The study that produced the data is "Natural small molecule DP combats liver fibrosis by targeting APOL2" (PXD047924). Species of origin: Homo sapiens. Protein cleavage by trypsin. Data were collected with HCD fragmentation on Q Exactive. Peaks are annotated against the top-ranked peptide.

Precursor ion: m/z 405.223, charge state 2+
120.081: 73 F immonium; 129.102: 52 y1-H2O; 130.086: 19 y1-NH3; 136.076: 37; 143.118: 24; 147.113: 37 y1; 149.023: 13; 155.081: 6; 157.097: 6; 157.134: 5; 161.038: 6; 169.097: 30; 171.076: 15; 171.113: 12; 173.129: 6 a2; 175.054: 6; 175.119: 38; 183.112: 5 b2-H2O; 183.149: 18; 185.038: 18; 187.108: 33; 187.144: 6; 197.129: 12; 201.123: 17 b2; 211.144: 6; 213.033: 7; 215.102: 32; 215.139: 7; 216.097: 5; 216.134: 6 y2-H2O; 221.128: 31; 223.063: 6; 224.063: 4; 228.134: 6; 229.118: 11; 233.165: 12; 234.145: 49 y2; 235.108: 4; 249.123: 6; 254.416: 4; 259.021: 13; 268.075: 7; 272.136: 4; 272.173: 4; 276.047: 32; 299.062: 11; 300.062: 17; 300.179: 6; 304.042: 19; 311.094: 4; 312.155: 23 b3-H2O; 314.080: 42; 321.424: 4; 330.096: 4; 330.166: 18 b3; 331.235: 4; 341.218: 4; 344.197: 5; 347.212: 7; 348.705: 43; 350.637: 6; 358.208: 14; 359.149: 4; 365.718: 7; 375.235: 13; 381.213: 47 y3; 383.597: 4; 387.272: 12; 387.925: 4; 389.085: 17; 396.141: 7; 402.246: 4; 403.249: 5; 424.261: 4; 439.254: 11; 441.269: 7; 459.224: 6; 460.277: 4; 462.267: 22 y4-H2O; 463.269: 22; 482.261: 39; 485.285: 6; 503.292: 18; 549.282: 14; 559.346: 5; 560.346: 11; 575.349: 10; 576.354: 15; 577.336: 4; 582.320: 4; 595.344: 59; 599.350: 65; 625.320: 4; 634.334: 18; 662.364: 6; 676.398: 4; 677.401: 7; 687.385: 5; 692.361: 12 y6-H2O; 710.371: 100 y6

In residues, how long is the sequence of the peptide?
It contains 7 residues.

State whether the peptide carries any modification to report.
No reportable modification.

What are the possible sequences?
VTEVFSK, 95%

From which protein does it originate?
Piwi-like protein 1 (PIWIL1, Q96J94), residues 178 to 184.

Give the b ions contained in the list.
b2 and b3.